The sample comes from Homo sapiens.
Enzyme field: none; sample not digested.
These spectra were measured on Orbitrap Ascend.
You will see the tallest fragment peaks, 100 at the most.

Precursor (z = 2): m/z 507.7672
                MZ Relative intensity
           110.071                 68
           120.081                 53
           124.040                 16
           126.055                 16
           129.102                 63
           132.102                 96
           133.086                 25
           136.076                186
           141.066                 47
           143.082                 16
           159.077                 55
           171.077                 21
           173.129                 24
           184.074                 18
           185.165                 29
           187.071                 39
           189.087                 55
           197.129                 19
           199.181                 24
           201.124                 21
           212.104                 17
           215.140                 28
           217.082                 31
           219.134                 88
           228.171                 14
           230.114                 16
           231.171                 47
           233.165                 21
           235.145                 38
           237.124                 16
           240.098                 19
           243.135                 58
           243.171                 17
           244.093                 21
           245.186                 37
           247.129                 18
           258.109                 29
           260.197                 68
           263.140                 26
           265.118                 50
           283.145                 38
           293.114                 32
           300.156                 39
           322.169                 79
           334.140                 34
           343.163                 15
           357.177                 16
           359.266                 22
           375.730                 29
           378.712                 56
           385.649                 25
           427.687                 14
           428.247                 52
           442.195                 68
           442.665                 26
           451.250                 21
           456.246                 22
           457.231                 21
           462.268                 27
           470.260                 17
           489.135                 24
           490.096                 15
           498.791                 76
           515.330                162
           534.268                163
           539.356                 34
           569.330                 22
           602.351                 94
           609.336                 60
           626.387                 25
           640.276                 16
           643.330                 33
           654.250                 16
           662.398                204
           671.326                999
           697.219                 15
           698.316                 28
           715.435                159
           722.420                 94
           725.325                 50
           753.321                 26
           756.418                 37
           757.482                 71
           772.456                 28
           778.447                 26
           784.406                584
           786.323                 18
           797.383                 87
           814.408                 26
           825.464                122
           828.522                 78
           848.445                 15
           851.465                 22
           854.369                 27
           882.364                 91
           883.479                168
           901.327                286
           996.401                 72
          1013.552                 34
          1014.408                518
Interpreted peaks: 132.102 (y1 +L), 219.134 (y2 +S), 462.268 (y4 +SR), 609.336 (y5 +F), 722.420 (y6 +I), 851.465 (y7 +E), 293.114 (b2 +YE), 201.124 (y2-H2O), 265.118 (a2), 120.081 (immonium F), 136.076 (immonium Y)
Interpretation: YEIFSRSL, 0.90
Chemical formula: C47H71N11O14 | Error: +1.6 ppm | Order taken from the database: S5-R6